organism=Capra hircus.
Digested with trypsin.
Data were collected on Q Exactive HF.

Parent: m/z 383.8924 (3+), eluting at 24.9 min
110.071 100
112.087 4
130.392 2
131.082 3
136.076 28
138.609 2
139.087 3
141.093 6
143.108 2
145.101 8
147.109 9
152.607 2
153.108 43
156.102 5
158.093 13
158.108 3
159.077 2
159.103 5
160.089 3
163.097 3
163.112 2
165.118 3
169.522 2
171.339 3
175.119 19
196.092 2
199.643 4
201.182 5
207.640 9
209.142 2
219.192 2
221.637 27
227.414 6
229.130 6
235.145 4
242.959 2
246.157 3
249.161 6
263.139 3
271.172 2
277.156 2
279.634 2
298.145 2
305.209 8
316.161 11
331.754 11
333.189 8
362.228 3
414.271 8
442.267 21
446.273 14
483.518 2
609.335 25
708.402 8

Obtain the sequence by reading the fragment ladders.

The 3+ precursor at m/z 383.8924 corresponds to a neutral mass of 1148.655 Da.

Take water plus a proton (19.018) as the start and read the y series from the C-terminus:
y1 175.119: +156.101 = R
y2 246.157: +71.038 = A
y3 333.189: +87.032 = S
y4 446.273: +113.084 = L/I
y5 609.335: +163.062 = Y
y6 708.402: +99.067 = V
MH+ exceeds the last y ion by 441.26, corresponding to H with the terminal +304.21

The spectrum is assigned to [+304.2054]-HVYLSAR, calculated mass 1148.661 Da. The ladders do not distinguish L from I.

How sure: near certain
Peak assignments: [(110.071, "imm(H)"), (112.087, "imm(R-NH3)"), (131.082, "internal SA-CO"), (136.076, "imm(Y)"), (158.093, "y1-NH3"), (159.077, "internal SA"), (175.119, "y1"), (221.637, "b1^2"), (229.130, "y2-NH3"), (235.145, "internal VY-CO"), (246.157, "y2"), (249.161, "internal YL-CO"), (263.139, "internal VY"), (271.172, "b2^2"), (277.156, "internal YL"), (316.161, "y3-NH3"), (333.189, "y3"), (414.271, "a1"), (442.267, "b1"), (446.273, "y4"), (609.335, "y5"), (708.402, "y6")]